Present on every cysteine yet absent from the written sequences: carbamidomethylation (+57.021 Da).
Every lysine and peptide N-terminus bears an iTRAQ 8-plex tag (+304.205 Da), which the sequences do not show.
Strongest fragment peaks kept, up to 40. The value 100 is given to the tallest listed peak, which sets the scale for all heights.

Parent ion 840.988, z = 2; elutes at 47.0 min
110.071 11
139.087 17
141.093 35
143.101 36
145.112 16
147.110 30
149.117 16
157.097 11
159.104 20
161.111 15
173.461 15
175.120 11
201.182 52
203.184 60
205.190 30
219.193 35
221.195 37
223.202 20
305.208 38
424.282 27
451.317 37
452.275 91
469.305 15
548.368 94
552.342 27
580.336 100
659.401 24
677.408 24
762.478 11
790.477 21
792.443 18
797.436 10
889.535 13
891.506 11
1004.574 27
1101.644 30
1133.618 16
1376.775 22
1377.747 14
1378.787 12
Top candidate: FQPLVDEPK (prob. 0.99)
Formula: C64[13C]14H125N17[15N]2O21; Calculated monoisotopic mass: 1679.9708 Da; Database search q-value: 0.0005; Precursor neutral mass: 1679.961 Da
Peaks accounted for:
- 580.336: b2
- 548.368: y2
- 452.275: b1
- 451.317: y1
- 1101.644: y7
- 552.342: a2
- 424.282: a1
- 1004.574: b6
- 659.401: y3-H2O
- 677.408: y3
- 790.477: b4
- 792.443: y4
- 1133.618: b7
- 889.535: b5
- 762.478: a4
- 891.506: y5

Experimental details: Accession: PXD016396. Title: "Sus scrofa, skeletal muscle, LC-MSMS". Species of origin: Sus scrofa domesticus. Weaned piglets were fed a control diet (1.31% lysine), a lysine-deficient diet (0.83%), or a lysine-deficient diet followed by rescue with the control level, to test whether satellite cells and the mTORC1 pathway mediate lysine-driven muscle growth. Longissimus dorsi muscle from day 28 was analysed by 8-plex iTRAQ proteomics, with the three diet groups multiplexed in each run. Sample conditions: run type: fraction series; strain: Duroc x Landrace x Large White crossbred; material: longissimus dorsi skeletal muscle; multiplexed diets: control (1.31% lysine), lysine deficiency (0.83% lysine), lysine rescue, pooled reference; fraction: 10. For digestion, trypsin was used. The instrument in this experiment was Orbitrap Fusion; ions were fragmented by HCD.